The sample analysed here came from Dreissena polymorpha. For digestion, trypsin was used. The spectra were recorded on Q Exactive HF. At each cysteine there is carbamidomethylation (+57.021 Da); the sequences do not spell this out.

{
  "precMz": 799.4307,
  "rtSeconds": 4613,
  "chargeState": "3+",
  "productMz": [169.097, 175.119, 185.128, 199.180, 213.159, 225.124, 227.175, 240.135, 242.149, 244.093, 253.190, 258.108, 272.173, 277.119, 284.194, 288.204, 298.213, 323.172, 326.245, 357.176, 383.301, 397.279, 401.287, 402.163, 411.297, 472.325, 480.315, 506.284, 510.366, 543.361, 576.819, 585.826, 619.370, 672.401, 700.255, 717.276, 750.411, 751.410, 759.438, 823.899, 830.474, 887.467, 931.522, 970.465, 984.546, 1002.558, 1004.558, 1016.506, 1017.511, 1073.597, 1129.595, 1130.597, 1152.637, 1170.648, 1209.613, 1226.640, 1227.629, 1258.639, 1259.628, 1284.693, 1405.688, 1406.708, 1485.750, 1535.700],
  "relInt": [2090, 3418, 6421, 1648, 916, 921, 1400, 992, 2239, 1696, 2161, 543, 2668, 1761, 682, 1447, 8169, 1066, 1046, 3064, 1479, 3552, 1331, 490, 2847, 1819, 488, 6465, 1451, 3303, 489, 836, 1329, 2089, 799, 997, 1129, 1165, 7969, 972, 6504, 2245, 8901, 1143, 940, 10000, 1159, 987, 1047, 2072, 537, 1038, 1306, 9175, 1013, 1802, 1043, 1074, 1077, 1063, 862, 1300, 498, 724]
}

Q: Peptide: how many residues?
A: 24 residues long.

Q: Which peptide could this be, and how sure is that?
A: IAIIVTDGQSNNPAATASEAALLR, 99%

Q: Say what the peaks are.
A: y10 at 1002.558, y12 at 1170.648, y9 at 931.522, b3 at 298.213, y7 at 759.438, y8 at 830.474, b2 at 185.128, internal AIIV at 397.279, y1 at 175.119, y5 at 543.361, b4 at 411.297, internal PA at 169.097, y6 at 672.401, y11 at 1073.597, y4 at 472.325, b12 at 1226.640, internal II-CO at 199.180, a4 at 383.301, b5 at 510.366, y2 at 288.204, internal II at 227.175, y3 at 401.287, y12-H2O at 1152.637, y13 at 1284.693, internal IIV at 326.245, b12-NH3 at 1209.613, internal PAA at 240.135, y10-H2O at 984.546, internal IV at 213.159, y12++ at 585.826, internal TDGQ at 402.163, y12-H2O++ at 576.819

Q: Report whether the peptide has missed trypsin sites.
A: None.

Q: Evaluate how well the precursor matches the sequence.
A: Calculated m/z 799.4308 implies an error of -0.2 ppm.

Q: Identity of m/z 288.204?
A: That peak, m/z 288.204, is y2: the last 2 residues (LR), charge 1+.

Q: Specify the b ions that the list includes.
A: b2, b3, b4, b5 and b12.